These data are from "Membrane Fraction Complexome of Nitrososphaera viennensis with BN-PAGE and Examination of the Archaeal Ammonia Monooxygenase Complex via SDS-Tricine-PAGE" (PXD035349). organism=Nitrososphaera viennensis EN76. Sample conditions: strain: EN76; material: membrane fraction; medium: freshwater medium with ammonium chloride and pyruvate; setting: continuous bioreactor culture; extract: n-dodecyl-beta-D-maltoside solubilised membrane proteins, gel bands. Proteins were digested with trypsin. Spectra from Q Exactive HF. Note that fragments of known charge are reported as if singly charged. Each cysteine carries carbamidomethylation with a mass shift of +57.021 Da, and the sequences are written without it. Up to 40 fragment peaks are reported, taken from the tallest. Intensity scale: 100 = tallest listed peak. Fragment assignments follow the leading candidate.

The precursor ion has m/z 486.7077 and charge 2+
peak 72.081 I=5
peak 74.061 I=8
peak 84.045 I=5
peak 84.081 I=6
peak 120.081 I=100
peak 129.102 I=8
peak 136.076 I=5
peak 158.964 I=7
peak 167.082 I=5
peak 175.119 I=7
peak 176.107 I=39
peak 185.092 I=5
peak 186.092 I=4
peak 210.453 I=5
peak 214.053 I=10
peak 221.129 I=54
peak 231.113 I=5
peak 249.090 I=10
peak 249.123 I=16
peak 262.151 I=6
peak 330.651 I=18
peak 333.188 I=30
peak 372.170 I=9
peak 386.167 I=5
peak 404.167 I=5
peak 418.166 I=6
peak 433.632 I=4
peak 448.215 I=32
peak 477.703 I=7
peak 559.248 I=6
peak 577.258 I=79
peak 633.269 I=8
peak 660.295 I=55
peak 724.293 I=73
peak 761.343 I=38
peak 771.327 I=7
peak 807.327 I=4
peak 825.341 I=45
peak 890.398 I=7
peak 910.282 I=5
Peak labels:
imm(T)	74.06
imm(E-18)	84.05
imm(F)	120.08
y1	175.12
a2	221.13
b2-18	231.11
int TM[+15.9949]	249.09
b2	249.12
y2	262.15
y3	333.19
y7-18^2+	404.17
y4	448.22
precursor-18^2+	477.70
y5-18	559.25
y5	577.26
y6-64	660.30
y6	724.29
y7-64	761.34
y7-18	807.33
y7	825.34
Sequences that fit:
#1 FTM[+15.9949]EDASR (99%)
Modifications: oxidation on M3
Elemental formula: C39H61N11O16S
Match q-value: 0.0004
Protein: (R)-citramalate synthase (cimA, A0A060HCK4)
Residues: 158-165
Species: Nitrososphaera viennensis
Order not fixed by the main ion series: none